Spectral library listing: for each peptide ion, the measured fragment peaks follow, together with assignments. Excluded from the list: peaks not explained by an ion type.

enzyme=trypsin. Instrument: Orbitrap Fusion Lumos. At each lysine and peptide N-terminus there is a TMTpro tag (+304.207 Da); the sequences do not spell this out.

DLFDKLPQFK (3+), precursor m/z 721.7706
305.214	28	whole tag
373.188	4	int(PQF)
420.242	30	b1
451.320	88	y1
533.328	10	b2
598.389	24	y2
614.366	38	b5²⁺
670.909	42	b6²⁺
684.948	15	y6²⁺
795.421	43	b4
823.500	100	y4
872.540	9	y9²⁺
936.584	12	y5
1340.816	7	b6
1341.819	8	b6 iso1
P(correct): 99%